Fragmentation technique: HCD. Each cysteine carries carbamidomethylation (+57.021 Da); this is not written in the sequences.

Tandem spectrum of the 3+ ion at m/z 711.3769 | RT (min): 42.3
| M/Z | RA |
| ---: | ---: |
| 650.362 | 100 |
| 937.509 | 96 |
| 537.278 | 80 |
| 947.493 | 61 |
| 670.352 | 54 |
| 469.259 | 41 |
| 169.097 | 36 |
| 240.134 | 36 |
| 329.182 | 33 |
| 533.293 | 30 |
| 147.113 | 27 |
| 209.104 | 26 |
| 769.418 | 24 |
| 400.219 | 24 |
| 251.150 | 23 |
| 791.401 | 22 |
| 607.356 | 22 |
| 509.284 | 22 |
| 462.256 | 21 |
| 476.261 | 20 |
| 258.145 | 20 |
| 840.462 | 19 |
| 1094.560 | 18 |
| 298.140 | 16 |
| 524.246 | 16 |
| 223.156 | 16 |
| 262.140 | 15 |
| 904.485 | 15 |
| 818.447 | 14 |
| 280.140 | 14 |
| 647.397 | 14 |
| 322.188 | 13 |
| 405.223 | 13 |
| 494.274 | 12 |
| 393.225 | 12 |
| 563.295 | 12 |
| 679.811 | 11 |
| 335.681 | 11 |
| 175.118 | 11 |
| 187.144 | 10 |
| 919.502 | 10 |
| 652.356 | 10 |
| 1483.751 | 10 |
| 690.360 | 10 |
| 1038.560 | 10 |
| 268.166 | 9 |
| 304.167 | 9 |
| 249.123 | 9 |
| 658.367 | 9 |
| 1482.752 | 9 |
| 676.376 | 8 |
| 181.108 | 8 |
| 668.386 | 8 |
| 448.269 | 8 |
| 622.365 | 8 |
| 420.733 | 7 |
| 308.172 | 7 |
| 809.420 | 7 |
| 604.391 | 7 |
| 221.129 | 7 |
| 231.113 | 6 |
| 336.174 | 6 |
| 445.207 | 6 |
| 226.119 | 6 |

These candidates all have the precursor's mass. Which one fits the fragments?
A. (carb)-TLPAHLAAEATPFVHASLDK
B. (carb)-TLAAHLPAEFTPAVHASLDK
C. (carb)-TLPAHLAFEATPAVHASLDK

Candidate B. b and y ions matched in the spectrum: 12 for A, 21 for B and 16 for C.

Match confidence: 0.99
Peak identities:
| m/z | ion |
|---|---|
| 650.362 | b6 |
| 937.509 | y9 |
| 537.278 | b5 |
| 947.493 | b9 |
| 670.352 | y6 |
| 469.259 | y9^2 |
| 169.097 | internal PA |
| 240.134 | b2-H2O |
| 329.182 | b3 |
| 533.293 | y5 |
| 147.113 | y1 |
| 209.104 | internal AH |
| 769.418 | y7 |
| 400.219 | b4 |
| 251.150 | internal HL |
| 509.284 | a5 |
| 462.256 | y4 |
| 476.261 | internal PAVHA |
| 258.145 | b2 |
| 840.462 | y8 |
| 1094.560 | b10 |
| 298.140 | internal PAE |
| 223.156 | internal HL-CO |
| 262.140 | y2 |
| 818.447 | b8 |
| 280.140 | internal AAH |
| 322.188 | internal AHL |
| 405.223 | internal PAVH |
| 393.225 | internal LAAH |
| 563.295 | internal PAVHAS |
| 335.681 | y6^2 |
| 919.502 | y9-H2O |
| 1483.751 | y14 M+1 |
| 1038.560 | y10 |
| 268.166 | internal PAV |
| 249.123 | internal FT |
| 1482.752 | y14 |
| 181.108 | internal AH-CO |
| 622.365 | a6 |
| 420.733 | y8^2 |
| 308.172 | internal AVH |
| 221.129 | internal FT-CO |
| 231.113 | internal FT-H2O |
| 445.207 | internal PAEF |